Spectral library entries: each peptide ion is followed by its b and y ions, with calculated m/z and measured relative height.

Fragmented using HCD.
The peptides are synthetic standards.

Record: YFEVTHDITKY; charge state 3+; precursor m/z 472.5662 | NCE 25
182.081 -> 9.6 <y1>
310.176 -> 8.1 <y2>
311.139 -> 16.9 <b2>
388.701 -> 5.9 <y6^2>
411.224 -> 5.3 <y3>
439.224 -> 15.6 <y7^2>
440.182 -> 2.8 <b3>
446.695 -> 0.9 <b7^2>
488.759 -> 19.1 <y8^2>
524.308 -> 3.9 <y4>
553.280 -> 94.3 <y9^2>
617.809 -> 4.2 <b10^2>
626.814 -> 100.0 <y10^2>
639.335 -> 8.1 <y5>
776.394 -> 6.3 <y6>
877.441 -> 10.4 <y7>
892.384 -> 0.8 <b7>
976.510 -> 5.2 <y8>
1005.468 -> 1.0 <b8>
1106.515 -> 1.6 <b9>

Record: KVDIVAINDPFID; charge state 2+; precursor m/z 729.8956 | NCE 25
134.045 -> 1.2 <y1>
228.171 -> 1.6 <b2>
247.129 -> 60.7 <y2>
343.198 -> 4.8 <b3>
370.239 -> 1.1 <b7^2>
394.197 -> 2.8 <y3>
427.261 -> 3.2 <b8^2>
456.282 -> 14.4 <b4>
484.774 -> 10.1 <b9^2>
491.250 -> 46.6 <y4>
533.301 -> 83.9 <b10^2>
555.350 -> 38.2 <b5>
606.277 -> 9.4 <y5>
606.835 -> 23.6 <b11^2>
626.387 -> 27.1 <b6>
663.377 -> 9.2 <b12^2>
720.320 -> 15.6 <y6>
739.471 -> 41.9 <b7>
833.404 -> 8.2 <y7>
853.514 -> 10.7 <b8>
904.441 -> 11.9 <y8>
968.541 -> 45.7 <b9>
1003.509 -> 3.5 <y9>
1065.594 -> 6.1 <b10>
1212.662 -> 100.0 <b11>

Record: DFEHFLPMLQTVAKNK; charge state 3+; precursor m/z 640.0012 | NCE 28
147.113 -> 24.6 <y1>
261.156 -> 21.2 <y2>
263.103 -> 27.3 <b2>
280.182 -> 5.4 <y5^2>
330.706 -> 14.3 <y6^2>
389.251 -> 10.0 <y3>
392.145 -> 4.3 <b3>
394.735 -> 27.4 <y7^2>
395.182 -> 5.1 <b6^2>
443.708 -> 59.6 <b7^2>
451.277 -> 20.6 <y8^2>
460.288 -> 43.6 <y4>
509.229 -> 18.9 <b8^2>
529.204 -> 18.5 <b4>
559.356 -> 44.0 <y5>
565.324 -> 48.8 <y10^2>
565.771 -> 24.7 <b9^2>
621.866 -> 17.4 <y11^2>
629.800 -> 18.4 <b10^2>
660.404 -> 100.0 <y6>
676.273 -> 24.0 <b5>
680.324 -> 22.0 <b11^2>
695.400 -> 31.3 <y12^2>
763.929 -> 38.2 <y13^2>
788.462 -> 58.0 <y7>
789.357 -> 76.9 <b6>
828.451 -> 17.1 <y14^2>
886.445 -> 5.6 <b15^2>
901.547 -> 15.3 <y8>
1017.450 -> 61.8 <b8>
1129.640 -> 5.5 <y10>
1130.534 -> 21.4 <b9>
1258.593 -> 5.2 <b10>

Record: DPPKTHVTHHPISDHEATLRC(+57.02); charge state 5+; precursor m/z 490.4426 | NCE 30
179.048 -> 37.2 <y1>
213.087 -> 17.0 <b2>
335.150 -> 22.3 <y2>
433.543 -> 38.6 <y11^3>
443.714 -> 19.9 <y7^2>
448.234 -> 29.3 <y3>
479.230 -> 19.5 <y12^3>
483.253 -> 7.4 <b13^3>
524.916 -> 6.0 <y13^3>
544.743 -> 37.2 <y9^2>
549.281 -> 83.5 <y4>
558.599 -> 14.7 <y14^3>
591.621 -> 14.5 <y15^3>
601.285 -> 18.8 <y10^2>
620.318 -> 100.0 <y5>
637.308 -> 12.0 <y16^3>
649.812 -> 91.4 <y11^2>
670.990 -> 25.5 <y17^3>
676.341 -> 21.3 <b6>
713.689 -> 7.6 <y18^3>
718.341 -> 6.8 <y12^2>
724.376 -> 16.5 <b13^2>
749.361 -> 35.4 <y6>
1088.479 -> 8.4 <y9>

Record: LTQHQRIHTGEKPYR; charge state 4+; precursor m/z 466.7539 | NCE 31
175.119 -> 14.8 <y1>
215.139 -> 7.3 <b2>
218.121 -> 16.4 <y3^2>
338.182 -> 7.7 <y2>
375.201 -> 3.4 <y6^2>
382.712 -> 3.0 <b6^2>
425.725 -> 11.4 <y7^2>
435.235 -> 42.0 <y3>
462.253 -> 8.9 <y11^3>
477.260 -> 9.6 <b12^3>
480.257 -> 5.5 <b4>
494.254 -> 5.3 <y8^2>
507.783 -> 2.5 <b8^2>
507.939 -> 33.3 <y12^3>
550.625 -> 26.3 <y13^3>
563.330 -> 4.3 <y4>
584.308 -> 100.0 <y14^3>
608.315 -> 4.5 <b5>
651.339 -> 14.9 <b11^2>
692.876 -> 8.3 <y11^2>
715.387 -> 3.6 <b12^2>
749.394 -> 7.8 <y6>
761.405 -> 16.9 <y12^2>
764.416 -> 2.4 <b6>
850.442 -> 11.4 <y7>

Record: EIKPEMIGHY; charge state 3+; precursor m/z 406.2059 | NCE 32
182.081 -> 7.1 <y1>
245.126 -> 3.7 <y4^2>
310.647 -> 0.7 <y5^2>
319.140 -> 71.9 <y2>
371.229 -> 0.8 <b3>
376.162 -> 100.0 <y3>
423.694 -> 4.5 <y7^2>
468.282 -> 0.7 <b4>
487.742 -> 5.2 <y8^2>
489.246 -> 56.5 <y4>
597.324 -> 1.9 <b5>
620.286 -> 12.5 <y5>
728.365 -> 0.6 <b6>
749.329 -> 2.7 <y6>
846.381 -> 6.7 <y7>

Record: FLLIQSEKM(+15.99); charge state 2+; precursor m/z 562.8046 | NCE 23
166.053 -> 18.4 <y1>
261.160 -> 78.5 <b2>
294.148 -> 8.6 <y2>
319.644 -> 1.9 <y5^2>
374.244 -> 55.6 <b3>
376.186 -> 2.2 <y6^2>
423.191 -> 5.4 <y3>
432.728 -> 23.0 <y7^2>
487.328 -> 14.9 <b4>
489.270 -> 4.2 <y8^2>
510.223 -> 29.7 <y4>
615.386 -> 8.8 <b5>
638.281 -> 63.0 <y5>
702.419 -> 2.5 <b6>
751.365 -> 68.5 <y6>
831.461 -> 4.6 <b7>
864.450 -> 100.0 <y7>
959.556 -> 8.5 <b8>
977.534 -> 7.2 <y8>

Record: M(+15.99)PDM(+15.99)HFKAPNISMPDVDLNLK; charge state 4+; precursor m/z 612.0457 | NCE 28
147.113 -> 9.0 <y1>
244.166 -> 1.2 <y4^2>
245.095 -> 2.0 <b2>
260.197 -> 4.9 <y2>
374.240 -> 5.2 <y3>
457.253 -> 100.0 <y8^2>
467.881 -> 5.2 <b12^3>
487.324 -> 9.5 <y4>
522.773 -> 2.1 <y9^2>
601.260 -> 10.8 <b10^2>
602.351 -> 16.3 <y5>
657.802 -> 6.4 <b11^2>
766.838 -> 16.6 <b13^2>
816.446 -> 24.1 <y7>
872.878 -> 3.6 <b15^2>
913.499 -> 94.2 <y8>
990.417 -> 1.7 <b8>
1044.539 -> 6.1 <y9>

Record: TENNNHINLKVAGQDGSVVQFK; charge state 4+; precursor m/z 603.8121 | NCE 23
147.113 -> 5.9 <y1>
231.098 -> 24.9 <b2>
294.181 -> 3.5 <y2>
310.692 -> 3.9 <y5^2>
354.208 -> 3.7 <y6^2>
382.719 -> 2.8 <y7^2>
412.188 -> 3.1 <b7^2>
422.240 -> 4.7 <y3>
511.930 -> 2.5 <b14^3>
521.308 -> 25.3 <y4>
550.273 -> 12.2 <b15^3>
569.280 -> 13.8 <b16^3>
589.799 -> 6.1 <b10^2>
598.291 -> 35.9 <b17^3>
620.377 -> 13.0 <y5>
631.313 -> 3.1 <b18^3>
652.022 -> 4.1 <y18^3>
664.336 -> 3.0 <b19^3>
690.036 -> 5.5 <y19^3>
703.363 -> 2.7 <b13^2>
707.022 -> 2.4 <b20^3>
707.409 -> 9.7 <y6>
728.050 -> 100.0 <y20^3>
764.430 -> 7.6 <y7>
767.392 -> 9.0 <b14^2>
771.065 -> 11.6 <y21^3>
795.436 -> 6.5 <y15^2>
824.906 -> 5.2 <b15^2>
853.416 -> 7.6 <b16^2>
879.457 -> 7.7 <y8>
896.932 -> 8.5 <b17^2>
946.466 -> 4.6 <b18^2>

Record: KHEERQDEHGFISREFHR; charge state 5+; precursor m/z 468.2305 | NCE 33
156.593 -> 0.4 <y2^2>
175.119 -> 35.1 <y1>
230.127 -> 0.6 <y3^2>
266.161 -> 1.0 <b2>
312.178 -> 2.5 <y2>
372.699 -> 0.6 <y5^2>
395.204 -> 1.5 <b3>
397.183 -> 1.1 <b9^3>
404.707 -> 0.6 <b6^2>
416.215 -> 7.7 <y6^2>
429.223 -> 12.3 <y10^3>
459.246 -> 6.5 <y3>
462.220 -> 6.4 <b7^2>
472.237 -> 8.3 <y11^3>
472.757 -> 20.9 <y7^2>
526.741 -> 6.1 <b8^2>
546.291 -> 14.5 <y8^2>
553.266 -> 100.0 <y13^3>
574.802 -> 53.5 <y9^2>
588.289 -> 5.6 <y4>
605.300 -> 2.5 <y14^3>
623.782 -> 1.3 <b10^2>
643.331 -> 6.6 <y10^2>
648.314 -> 7.7 <y15^3>
691.328 -> 9.9 <y16^3>
707.852 -> 3.2 <y11^2>
765.366 -> 0.9 <y12^2>